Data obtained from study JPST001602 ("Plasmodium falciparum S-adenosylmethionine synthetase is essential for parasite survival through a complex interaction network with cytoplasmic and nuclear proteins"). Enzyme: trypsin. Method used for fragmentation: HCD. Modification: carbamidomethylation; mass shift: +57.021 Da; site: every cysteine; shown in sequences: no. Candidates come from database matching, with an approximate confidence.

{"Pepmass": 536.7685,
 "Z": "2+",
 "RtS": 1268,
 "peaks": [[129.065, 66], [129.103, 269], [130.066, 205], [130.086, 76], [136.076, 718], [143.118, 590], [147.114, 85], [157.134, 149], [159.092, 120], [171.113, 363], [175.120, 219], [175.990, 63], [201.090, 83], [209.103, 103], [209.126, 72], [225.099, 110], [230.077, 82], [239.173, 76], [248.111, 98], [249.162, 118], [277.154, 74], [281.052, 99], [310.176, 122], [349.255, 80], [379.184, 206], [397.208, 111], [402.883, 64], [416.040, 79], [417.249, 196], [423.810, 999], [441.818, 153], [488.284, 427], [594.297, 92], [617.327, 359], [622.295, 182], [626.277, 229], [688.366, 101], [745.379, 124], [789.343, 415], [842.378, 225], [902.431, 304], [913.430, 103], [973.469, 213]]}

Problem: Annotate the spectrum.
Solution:
  147.114 y1
  310.176 y2
  397.208 y3
  626.277 y5
  789.343 y6
  902.431 y7
  973.469 y8
  171.113 b2
  129.103 y1-18
  130.086 y1-17
  248.111 y4-17(2+)
  143.118 a2
  136.076 Y immonium

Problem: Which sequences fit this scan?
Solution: VALYNDSYK
How sure: very strong

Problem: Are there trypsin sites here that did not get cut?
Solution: The peptide contains none.